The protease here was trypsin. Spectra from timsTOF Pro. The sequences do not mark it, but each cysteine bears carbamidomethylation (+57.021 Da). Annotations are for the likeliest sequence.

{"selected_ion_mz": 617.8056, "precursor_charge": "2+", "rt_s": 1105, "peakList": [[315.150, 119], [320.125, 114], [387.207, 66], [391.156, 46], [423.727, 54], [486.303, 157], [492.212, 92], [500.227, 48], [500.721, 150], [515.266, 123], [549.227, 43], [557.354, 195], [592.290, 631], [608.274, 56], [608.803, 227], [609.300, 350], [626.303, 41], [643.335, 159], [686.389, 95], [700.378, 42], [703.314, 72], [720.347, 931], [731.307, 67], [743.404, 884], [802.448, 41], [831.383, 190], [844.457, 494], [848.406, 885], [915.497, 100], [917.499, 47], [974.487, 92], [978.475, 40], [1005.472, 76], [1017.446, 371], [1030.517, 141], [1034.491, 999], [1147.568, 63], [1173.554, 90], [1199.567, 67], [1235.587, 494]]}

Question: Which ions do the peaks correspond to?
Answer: b3+ 320.125 | b4+ 391.156 | y4+ 486.303 | b5+ 492.212 | b6+ 549.227 | precursor-H2O++ 608.803 | precursor-NH3++ 609.300 | y6+ 686.389 | b8-H2O+ 731.307 | y7+ 743.404 | y8+ 844.457 | y9+ 915.497 | y10+ 1030.517

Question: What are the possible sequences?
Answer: GFDATGEAPITR (high, 99%)

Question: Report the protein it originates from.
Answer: E1 ubiquitin-activating enzyme (L916_16427, W2I8S7), residues 172 to 183 (not unique: other genes encoding it, 4).

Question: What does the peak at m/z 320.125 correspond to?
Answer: m/z: 320.125 | Ion: b3+ | Description: the first 3 residues (GFD), charge 1+

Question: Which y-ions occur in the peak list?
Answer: y4, y6, y7, y8, y9 and y10.

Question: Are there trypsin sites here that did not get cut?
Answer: No, none.